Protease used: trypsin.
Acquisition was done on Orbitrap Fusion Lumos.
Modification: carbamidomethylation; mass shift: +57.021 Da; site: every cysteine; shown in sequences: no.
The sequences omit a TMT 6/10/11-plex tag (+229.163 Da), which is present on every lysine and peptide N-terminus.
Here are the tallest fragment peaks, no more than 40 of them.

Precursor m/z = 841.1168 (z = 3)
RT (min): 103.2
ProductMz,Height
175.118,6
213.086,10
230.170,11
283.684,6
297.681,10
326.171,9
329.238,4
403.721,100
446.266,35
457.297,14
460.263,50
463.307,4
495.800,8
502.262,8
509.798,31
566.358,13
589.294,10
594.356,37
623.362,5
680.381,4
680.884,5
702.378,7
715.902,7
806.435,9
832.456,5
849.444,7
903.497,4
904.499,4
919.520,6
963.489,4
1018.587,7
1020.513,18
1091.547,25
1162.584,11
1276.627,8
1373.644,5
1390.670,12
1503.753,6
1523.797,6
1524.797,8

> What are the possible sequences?
1. VAGHPDIVINNAAGNFISPTER (prob. 99%)

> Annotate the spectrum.
175.118 y_1+, 213.086 internal PD, 230.170 tag ion, 297.681 b_4++, 326.171 internal PDI, 329.238 b_1+, 403.721 b_6++, 457.297 b_3+, 460.263 b_7++, 502.262 y_4+, 509.798 b_8++, 566.358 a_4+, 589.294 y_5+, 594.356 b_4+, 623.362 b_10++, 680.381 b_11++, 680.884 b_11++ isotope, 702.378 y_6+, 715.902 b_12++, 806.435 b_6+, 849.444 y_7+, 919.520 b_7+, 963.489 y_8+, 1018.587 b_8+, 1020.513 y_9+, 1091.547 y_10+, 1162.584 y_11+, 1276.627 y_12+, 1373.644 y_13-NH3+, 1390.670 y_13+, 1503.753 y_14+